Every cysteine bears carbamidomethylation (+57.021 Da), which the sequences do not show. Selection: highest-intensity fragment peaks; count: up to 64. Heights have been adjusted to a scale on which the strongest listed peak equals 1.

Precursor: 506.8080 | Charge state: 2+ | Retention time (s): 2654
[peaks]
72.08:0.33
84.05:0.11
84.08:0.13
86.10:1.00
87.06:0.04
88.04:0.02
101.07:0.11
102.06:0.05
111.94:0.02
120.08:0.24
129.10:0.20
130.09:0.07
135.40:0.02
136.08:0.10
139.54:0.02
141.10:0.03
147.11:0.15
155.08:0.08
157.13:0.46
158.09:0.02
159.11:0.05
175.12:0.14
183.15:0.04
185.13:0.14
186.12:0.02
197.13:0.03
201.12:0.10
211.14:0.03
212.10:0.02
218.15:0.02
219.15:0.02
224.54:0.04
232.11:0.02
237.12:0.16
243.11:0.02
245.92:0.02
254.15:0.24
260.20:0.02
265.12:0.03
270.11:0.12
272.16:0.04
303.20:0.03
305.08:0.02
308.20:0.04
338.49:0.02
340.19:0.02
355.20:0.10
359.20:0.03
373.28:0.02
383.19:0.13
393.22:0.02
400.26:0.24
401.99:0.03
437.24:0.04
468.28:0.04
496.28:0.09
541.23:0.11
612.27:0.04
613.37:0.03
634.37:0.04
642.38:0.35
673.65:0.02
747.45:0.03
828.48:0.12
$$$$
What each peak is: immonium V 72.08; immonium K-NH3 84.08; immonium L/I 86.10; immonium D 88.04; y1-H2O 129.10; y1-NH3 130.09; y1 147.11; internal-PG 155.08; a2 157.13; b2 185.13; internal-VP 197.13; internal-IS 201.12; b3-H2O 254.15; y2 260.20; internal-PGD 270.11; b3 272.16; y3 373.28; internal-PGDL 383.19; b5 468.28; internal-PGDLL 496.28; y6 642.38; y8 828.48
Candidate sequences:
* AISVPGDLLK [0.99]
Mods: none
Formula: C46H81N11O14
Theoretical neutral mass: 1011.5964 Da
Precursor error: +4.9 ppm
Bond coverage: 7 of 9
Source protein: 3-oxoacyl-[acyl-carrier-protein] reductase (SMACR_08576, A0A8S8ZXY4)
Location: 72-81
Species: Sordaria macrospora
Residues the ladder does not order: A1-I2, G6-D7

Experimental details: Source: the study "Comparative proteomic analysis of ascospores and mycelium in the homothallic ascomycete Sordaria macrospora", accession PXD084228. The sample was sourced from Sordaria macrospora. The protease here was trypsin. Run on Q Exactive HF, fragmented with HCD.